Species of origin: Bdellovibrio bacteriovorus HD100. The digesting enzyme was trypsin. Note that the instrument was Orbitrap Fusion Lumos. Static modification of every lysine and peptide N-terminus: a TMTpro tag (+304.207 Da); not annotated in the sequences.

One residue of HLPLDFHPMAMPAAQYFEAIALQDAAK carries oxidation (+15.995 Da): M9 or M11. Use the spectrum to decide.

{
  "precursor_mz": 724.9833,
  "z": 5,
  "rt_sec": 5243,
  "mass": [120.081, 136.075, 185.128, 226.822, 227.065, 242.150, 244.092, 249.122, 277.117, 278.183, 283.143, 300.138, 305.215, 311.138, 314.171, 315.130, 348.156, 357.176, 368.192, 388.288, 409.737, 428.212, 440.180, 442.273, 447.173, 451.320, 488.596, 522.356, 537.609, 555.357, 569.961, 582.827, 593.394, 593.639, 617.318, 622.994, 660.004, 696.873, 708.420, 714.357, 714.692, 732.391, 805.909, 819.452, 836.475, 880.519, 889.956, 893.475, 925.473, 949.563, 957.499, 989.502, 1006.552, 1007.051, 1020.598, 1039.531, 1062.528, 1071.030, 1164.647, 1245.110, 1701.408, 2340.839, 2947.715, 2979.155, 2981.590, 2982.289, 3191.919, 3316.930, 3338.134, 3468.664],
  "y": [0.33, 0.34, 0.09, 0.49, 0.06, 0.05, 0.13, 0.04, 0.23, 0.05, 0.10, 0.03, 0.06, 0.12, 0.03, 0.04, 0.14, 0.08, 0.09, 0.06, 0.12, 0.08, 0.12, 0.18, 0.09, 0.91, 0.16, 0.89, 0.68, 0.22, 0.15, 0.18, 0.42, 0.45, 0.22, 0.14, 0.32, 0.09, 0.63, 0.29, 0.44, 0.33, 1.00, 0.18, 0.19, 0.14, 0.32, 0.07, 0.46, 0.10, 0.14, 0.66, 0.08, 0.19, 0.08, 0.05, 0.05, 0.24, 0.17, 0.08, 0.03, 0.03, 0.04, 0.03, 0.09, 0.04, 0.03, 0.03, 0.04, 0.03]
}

Evidence: b10+++ at 488.596, b9++ at 696.873 and b10++ at 732.391. Fits M11. Does not fit M9. Answer: M11 (HLPLDFHPMAM(+15.99)PAAQYFEAIALQDAAK).

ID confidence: 99%
Peak assignments: 805.91 b11++, 451.32 y1+, 522.36 y2+, 537.61 b11+++, 989.50 b15++, 708.42 y4+, 925.47 b14++, 593.64 b13+++, 714.69 b16+++ iso1, 593.39 y3+, 136.08 imm(Y), 120.08 imm(F), 732.39 b10++, 889.96 b13++, 660.00 b15+++, 714.36 b16+++, 1071.03 b16++, 277.12 FE internal, 555.36 b2+, 617.32 b14+++, 836.48 y5+, 819.45 y5-NH3+, 442.27 b1+, 582.83 b7++, 1164.65 b7+, 488.60 b10+++, 569.96 b12+++, 348.16 FEA internal, 880.52 b5+, 244.09 QD internal, 440.18 YFE internal, 409.74 y5-H2O++, 311.14 YF internal, 949.56 y6+, 283.14 YF-CO internal, 696.87 b9++, 368.19 PAAQ internal, 447.17 PMAM(+15.99) internal, 185.13 AI internal, 1020.60 y7+, 357.18 LQD internal, 428.21 ALQD internal, 305.22 whole tag, 242.15 LQ internal, 1062.53 b16-NH3++, 278.18 b2++, 315.13 QDA internal, 249.12 FE-CO internal, 300.14 PMA internal, 314.17 EAI internal